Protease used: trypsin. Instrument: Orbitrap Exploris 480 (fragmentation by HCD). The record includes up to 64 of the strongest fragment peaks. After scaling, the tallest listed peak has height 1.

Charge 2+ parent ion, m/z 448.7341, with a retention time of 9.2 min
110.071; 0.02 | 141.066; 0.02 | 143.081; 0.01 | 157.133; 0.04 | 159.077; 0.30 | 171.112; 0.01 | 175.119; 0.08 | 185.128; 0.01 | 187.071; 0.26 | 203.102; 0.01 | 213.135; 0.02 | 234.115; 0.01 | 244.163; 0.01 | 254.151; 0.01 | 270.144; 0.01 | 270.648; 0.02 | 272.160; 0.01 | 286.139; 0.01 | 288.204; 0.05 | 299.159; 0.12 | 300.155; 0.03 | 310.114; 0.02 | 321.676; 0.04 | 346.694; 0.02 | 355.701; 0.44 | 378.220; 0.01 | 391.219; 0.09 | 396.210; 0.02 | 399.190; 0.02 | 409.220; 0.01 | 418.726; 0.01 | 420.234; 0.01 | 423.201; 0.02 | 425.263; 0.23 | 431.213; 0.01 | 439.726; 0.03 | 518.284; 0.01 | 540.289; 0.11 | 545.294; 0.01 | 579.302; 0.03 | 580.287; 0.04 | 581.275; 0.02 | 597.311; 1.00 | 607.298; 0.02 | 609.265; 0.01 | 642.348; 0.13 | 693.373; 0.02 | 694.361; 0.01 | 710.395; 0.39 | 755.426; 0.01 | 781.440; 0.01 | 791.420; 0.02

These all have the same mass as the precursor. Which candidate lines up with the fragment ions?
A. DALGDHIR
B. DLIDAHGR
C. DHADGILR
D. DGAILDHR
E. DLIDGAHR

A fits best. The b and y ion matches total 13 for A, 3 for B, 5 for C, 5 for D and 3 for E.

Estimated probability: 99%
Interpreted peaks: 175.12 -> y1; 288.20 -> y2; 425.26 -> y3; 540.29 -> y4; 270.65 -> y4^2+; 597.31 -> y5; 299.16 -> y5^2+; 710.40 -> y6; 355.70 -> y6^2+; 391.22 -> y7^2+; 187.07 -> b2; 300.16 -> b3; 609.27 -> b6; 579.30 -> y5-H2O; 580.29 -> y5-NH3; 693.37 -> y6-NH3; 346.69 -> y6-H2O^2+; 159.08 -> a2; 272.16 -> a3; 439.73 -> prec-H2O^2+; 157.13 -> int(AL-CO); 171.11 -> int(LG); 185.13 -> int(AL); 286.14 -> int(LGD); 310.11 -> int(GDH); 423.20 -> int(LGDH); 110.07 -> Imm-H